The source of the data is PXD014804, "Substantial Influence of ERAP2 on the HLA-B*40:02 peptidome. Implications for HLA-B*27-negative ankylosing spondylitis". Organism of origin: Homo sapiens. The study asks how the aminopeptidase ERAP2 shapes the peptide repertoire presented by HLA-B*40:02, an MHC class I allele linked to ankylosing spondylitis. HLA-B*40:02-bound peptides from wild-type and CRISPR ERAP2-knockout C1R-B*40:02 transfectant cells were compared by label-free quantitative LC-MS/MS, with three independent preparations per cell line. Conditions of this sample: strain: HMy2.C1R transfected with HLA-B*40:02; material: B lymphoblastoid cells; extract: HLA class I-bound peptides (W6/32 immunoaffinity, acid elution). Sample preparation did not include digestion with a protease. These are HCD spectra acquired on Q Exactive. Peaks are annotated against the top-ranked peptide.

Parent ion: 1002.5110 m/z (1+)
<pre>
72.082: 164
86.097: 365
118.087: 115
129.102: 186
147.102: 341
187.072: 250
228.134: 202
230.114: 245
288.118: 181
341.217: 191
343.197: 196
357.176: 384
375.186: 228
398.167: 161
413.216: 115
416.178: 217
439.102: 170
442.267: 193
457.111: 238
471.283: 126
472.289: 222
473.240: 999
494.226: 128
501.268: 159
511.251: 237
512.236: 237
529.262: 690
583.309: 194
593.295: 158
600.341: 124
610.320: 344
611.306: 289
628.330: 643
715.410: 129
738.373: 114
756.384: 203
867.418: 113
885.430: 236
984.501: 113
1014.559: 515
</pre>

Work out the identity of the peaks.
118.087 y1 +V; 375.186 y3 +QE; 187.072 b2 +GE; 288.118 b3 +T; 416.178 b4 +Q; 529.262 b5 +L; 628.330 b6 +V; 756.384 b7 +Q; 885.430 b8 +E; 357.176 y3-H2O; 398.167 b4-H2O; 511.251 b5-H2O; 512.236 b5-NH3; 610.320 b6-H2O; 611.306 b6-NH3; 738.373 b7-H2O; 867.418 b8-H2O; 501.268 a5; 984.501 parent-H2O; 228.134 internal VQ; 230.114 internal TQ; 341.217 internal QLV; 343.197 internal TQL; 442.267 internal TQLV; 72.082 Imm-V; 86.097 Imm-L/I

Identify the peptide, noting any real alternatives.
{"GETQLVQEV": "99%"}

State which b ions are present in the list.
b2, b3, b4, b5, b6, b7 and b8.

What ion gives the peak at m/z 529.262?
It is b5 at m/z 529.262: the first 5 residues (GETQL), charge 1+.